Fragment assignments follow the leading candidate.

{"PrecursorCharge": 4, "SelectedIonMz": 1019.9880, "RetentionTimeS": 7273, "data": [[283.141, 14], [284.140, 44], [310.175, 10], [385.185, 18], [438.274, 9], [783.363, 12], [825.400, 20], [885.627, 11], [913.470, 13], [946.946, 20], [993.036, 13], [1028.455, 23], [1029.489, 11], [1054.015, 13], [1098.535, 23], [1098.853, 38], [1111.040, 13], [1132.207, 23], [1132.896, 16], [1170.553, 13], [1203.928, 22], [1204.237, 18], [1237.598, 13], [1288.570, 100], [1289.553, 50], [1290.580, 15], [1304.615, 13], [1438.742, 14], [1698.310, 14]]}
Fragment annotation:
ion	m/z
y2 +YK	310.175
y7	783.363
y10 +SSA	1028.455
y12 +PY	1288.570
y29(3+)	1098.535
y30(3+) +T	1132.207
b3 +NAP	283.141
b29(3+)	1098.853
b19-NH3(2+)	1111.040
internal PW	284.140
internal PWT	385.185
Proposed sequence: NAPWTLTPEFLAEHRIDFVAHDDIPYSSAGSDDVYK (60%); alternatively anything else (40%)
Measured neutral mass: 4075.923 Da

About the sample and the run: Sample organism: Mus musculus. The digestion used trypsin. Fragmentation: HCD; instrument: Orbitrap Exploris 480.